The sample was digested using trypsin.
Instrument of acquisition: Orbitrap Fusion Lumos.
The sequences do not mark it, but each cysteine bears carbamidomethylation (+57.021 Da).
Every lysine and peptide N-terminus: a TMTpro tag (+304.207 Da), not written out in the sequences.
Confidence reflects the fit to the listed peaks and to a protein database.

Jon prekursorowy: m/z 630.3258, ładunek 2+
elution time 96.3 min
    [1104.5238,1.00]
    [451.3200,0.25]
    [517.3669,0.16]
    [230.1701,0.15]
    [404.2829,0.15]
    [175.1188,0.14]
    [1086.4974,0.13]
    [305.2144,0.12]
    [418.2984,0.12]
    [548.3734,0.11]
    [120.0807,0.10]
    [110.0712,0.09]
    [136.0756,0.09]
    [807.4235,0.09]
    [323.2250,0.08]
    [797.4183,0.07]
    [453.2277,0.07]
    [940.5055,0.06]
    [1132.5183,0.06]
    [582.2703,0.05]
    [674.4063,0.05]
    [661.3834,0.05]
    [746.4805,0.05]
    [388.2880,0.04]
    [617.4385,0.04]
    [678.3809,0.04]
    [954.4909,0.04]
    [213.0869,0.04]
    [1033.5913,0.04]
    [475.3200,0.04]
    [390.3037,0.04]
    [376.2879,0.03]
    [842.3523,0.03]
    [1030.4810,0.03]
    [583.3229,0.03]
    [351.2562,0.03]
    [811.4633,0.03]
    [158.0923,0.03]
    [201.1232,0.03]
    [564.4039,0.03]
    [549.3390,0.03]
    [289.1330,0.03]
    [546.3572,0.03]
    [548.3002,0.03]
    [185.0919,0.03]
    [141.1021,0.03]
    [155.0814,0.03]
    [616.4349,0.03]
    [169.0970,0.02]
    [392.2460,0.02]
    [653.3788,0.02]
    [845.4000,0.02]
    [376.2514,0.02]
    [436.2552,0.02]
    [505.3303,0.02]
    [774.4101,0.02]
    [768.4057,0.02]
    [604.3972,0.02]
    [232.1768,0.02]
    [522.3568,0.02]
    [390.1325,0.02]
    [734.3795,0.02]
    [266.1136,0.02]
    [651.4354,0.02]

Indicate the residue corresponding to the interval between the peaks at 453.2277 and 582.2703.
Observed difference: 129.0426. Matching residue: glutamate (E). Residue mass: 129.0426.

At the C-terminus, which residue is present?
Residue: arginine (R).

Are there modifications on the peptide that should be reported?
None.

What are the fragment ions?
120.0807: immonium F | 158.0923: y1-NH3 | 175.1188: y1 | 289.1330: y2-NH3 | 305.2144: tag ion | 390.3037: a1 | 418.2984: b1 | 453.2277: y3 | 549.3390: b2 | 582.2703: y4 | 678.3809: b3 | 807.4235: b4 | 842.3523: y6 | 954.4909: b5

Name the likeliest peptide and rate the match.
IMEEFMR, probability 0.99

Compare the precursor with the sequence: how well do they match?
The m/z should be 630.3260 in theory, so the error is -0.3 ppm.

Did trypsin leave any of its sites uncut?
No site was missed.